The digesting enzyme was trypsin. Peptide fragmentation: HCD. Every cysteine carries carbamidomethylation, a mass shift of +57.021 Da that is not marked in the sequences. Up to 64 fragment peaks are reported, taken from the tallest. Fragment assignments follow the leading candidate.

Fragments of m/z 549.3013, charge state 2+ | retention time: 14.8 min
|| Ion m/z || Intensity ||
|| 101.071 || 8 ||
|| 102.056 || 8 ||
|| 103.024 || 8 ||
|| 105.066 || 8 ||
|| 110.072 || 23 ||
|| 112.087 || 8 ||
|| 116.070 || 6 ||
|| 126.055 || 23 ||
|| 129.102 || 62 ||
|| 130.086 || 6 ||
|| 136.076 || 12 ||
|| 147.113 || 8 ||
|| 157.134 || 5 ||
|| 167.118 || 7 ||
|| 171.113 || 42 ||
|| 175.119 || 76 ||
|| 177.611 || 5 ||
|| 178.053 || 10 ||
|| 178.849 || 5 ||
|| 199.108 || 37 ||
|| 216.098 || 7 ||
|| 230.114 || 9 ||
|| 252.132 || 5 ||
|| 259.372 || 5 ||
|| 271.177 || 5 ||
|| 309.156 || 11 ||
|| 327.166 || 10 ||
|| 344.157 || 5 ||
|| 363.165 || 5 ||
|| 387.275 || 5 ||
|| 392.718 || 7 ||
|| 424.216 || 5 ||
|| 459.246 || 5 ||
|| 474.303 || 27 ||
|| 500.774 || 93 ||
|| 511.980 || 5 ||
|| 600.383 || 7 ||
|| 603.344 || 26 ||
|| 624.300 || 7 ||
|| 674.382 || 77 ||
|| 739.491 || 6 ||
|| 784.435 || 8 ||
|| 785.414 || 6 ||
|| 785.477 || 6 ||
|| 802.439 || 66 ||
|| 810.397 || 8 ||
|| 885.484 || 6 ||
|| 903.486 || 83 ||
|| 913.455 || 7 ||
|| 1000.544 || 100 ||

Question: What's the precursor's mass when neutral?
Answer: Mass (neutral) 1096.588 Da, computed as (m/z − 1.00728) × 2.

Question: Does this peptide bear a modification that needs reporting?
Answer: No, there is none to report.

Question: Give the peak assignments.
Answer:
mz,ion
175.12,y(1) +R
387.28,y(3) +VI
474.30,y(4) +S
603.34,y(5) +E
674.38,y(6) +A
802.44,y(7) +Q
903.49,y(8) +T
1000.54,y(9) +P
500.77,y(9)++
424.22,b(4)
624.30,b(6) +AE
810.40,b(8) +SV
271.18,y(2)-NH3
784.44,y(7)-H2O
785.41,y(7)-NH3
392.72,y(7)-H2O++
885.48,y(8)-H2O
167.12,a(2)
171.11,int. PT-CO
199.11,int. PT
230.11,int. TQ
309.16,int. PTQ-H2O
327.17,int. PTQ
101.07,Q immonium
102.06,E immonium
112.09,R-NH3 immonium

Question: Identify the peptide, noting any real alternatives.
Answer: PPTQAESVIR - 99%

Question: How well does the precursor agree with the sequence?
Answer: By calculation the m/z is 549.3011, which means an error of +0.3 ppm.

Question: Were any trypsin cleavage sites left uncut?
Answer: None.

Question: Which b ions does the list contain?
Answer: b4, b6 and b8.